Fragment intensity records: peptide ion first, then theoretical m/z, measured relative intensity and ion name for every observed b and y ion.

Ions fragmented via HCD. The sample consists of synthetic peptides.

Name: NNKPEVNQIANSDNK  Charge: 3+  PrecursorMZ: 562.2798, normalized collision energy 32
147.113 5 y_1
229.093 8 b_2
261.156 17 y_2
324.651 2 y_6++
357.188 3 b_3
376.183 6 y_3
381.193 1 y_7++
398.701 10 b_7++
462.730 13 b_8++
463.215 13 y_4
519.272 1 b_9++
577.258 23 y_5
583.283 7 b_5
648.295 100 y_6
664.826 1 y_12++
682.352 14 b_6
728.873 5 y_13++
761.379 30 y_7
796.395 11 b_7
889.437 5 y_8
924.453 18 b_8
1003.480 3 y_9
1328.644 1 y_12

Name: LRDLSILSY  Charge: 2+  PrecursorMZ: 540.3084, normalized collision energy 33
182.081 75 y_1
269.113 82 y_2
382.197 2 y_3
385.219 3 b_3
449.771 5 b_8++
498.303 4 b_4
585.336 25 b_5
698.420 100 b_6
811.504 84 b_7
898.536 27 b_8

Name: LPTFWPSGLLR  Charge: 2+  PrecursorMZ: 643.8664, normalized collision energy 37
175.119 15 y_1
211.144 11 b_2
312.192 7 b_3
321.700 1 y_6++
414.740 1 y_7++
458.309 4 y_4
459.260 2 b_4
488.274 2 y_8++
545.341 6 y_5
642.393 100 y_6
828.473 39 y_7
975.541 27 y_8
1076.589 35 y_9
1173.641 7 y_10

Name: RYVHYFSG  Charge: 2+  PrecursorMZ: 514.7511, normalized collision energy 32
163.071 7 y_2
278.653 48 b_4++
310.140 4 y_3
320.172 1 b_2
360.185 29 b_5++
419.240 16 b_3
433.719 5 b_6++
477.235 4 b_7++
556.299 100 b_4
719.362 21 b_5
866.431 2 b_6

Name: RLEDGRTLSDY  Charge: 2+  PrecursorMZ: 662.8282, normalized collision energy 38
182.081 23 y_1
270.192 7 b_2
297.108 15 y_2
364.196 19 b_6++
384.140 4 y_3
399.235 22 b_3
406.201 12 y_7++
414.720 7 b_7++
471.262 5 b_8++
514.262 85 b_4
514.778 11 b_9++
571.283 12 b_5
572.291 100 b_10++
811.394 90 y_7
926.421 11 y_8
1055.464 16 y_9
1168.548 16 y_10

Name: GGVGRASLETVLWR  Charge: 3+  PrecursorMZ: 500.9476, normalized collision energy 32
115.050 3 b_2
175.119 20 y_1
214.119 2 b_3
237.645 2 y_3++
287.179 2 y_4++
349.701 1 b_8++
361.198 39 y_2
414.222 2 b_9++
427.241 5 b_5
464.746 3 b_10++
474.282 100 y_3
498.278 3 b_6
573.351 38 y_4
585.310 21 b_7
644.362 43 y_11++
674.398 66 y_5
693.896 12 y_12++
698.394 30 b_8
803.441 20 y_6
827.437 29 b_9
916.525 1 y_7
928.485 13 b_10
1027.553 3 b_11

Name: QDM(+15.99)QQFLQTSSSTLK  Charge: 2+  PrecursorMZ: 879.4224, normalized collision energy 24
147.113 14 y_1
244.093 8 b_2
260.197 11 y_2
361.245 13 y_3
391.128 29 b_3
448.277 14 y_4
519.187 25 b_4
535.309 22 y_5
620.333 2 y_11++
622.341 41 y_6
647.245 17 b_5
684.362 5 y_12++
723.388 90 y_7
757.880 30 y_13++
794.314 15 b_6
815.393 5 y_14++
851.447 100 y_8
907.398 16 b_7
964.531 98 y_9
1035.456 11 b_8
1111.599 94 y_10
1136.504 4 b_9
1239.658 36 y_11
1310.568 1 b_11
1367.717 18 y_12
1514.752 5 y_13
1611.732 2 b_14

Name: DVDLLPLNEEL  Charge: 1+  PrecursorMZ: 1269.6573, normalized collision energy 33
132.102 1 y_1
215.103 12 b_2
261.145 5 y_2
330.130 100 b_3
390.187 1 y_3
443.214 47 b_4
504.230 9 y_4
556.298 10 b_5
617.314 2 y_5
653.350 4 b_6
714.367 84 y_6
827.451 6 y_7

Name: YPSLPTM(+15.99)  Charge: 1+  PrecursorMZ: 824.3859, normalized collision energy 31
166.053 13 y_1
261.123 9 b_2
267.101 17 y_2
348.155 19 b_3
364.154 100 y_3
461.239 8 b_4
477.238 9 y_4
661.323 5 y_6

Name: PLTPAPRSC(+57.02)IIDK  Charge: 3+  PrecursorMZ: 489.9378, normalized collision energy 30
147.113 22 y_1
211.144 39 b_2
262.140 24 y_2
312.192 19 b_3
375.224 5 y_3
490.753 2 b_9++
494.766 8 y_8++
530.284 5 y_9++
547.295 2 b_10++
578.811 100 y_10++
629.335 95 y_11++
685.877 28 y_12++
735.371 2 y_6
988.524 6 y_8
1059.562 2 y_9
1093.582 1 b_10
1156.614 5 y_10